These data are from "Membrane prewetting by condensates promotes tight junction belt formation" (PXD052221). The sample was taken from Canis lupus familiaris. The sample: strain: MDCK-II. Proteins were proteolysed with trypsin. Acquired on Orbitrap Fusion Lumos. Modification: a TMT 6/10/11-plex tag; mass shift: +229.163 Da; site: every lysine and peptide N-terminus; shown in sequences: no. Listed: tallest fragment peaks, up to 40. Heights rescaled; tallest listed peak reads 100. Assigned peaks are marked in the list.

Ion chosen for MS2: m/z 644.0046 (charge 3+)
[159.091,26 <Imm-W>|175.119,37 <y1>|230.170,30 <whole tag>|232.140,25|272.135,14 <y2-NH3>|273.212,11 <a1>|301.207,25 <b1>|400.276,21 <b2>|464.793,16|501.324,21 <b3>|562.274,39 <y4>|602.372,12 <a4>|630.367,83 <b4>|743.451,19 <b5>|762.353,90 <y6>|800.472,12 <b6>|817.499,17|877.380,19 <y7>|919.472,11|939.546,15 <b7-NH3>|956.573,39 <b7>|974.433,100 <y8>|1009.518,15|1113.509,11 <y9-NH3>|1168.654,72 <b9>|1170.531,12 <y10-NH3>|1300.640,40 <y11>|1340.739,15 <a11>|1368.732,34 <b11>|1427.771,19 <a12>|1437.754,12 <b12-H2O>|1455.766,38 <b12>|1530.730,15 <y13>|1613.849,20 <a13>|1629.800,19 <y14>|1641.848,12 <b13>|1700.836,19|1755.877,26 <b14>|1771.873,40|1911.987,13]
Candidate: AVTELGRPDAESWNR (0.99)
Modifications: only the fixed ones
Theoretical neutral mass: 1928.9907 Da
Mass error: +0.6 ppm
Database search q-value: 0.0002
Measured neutral mass: 1928.992 Da
Residues the ladder does not order: A10-E11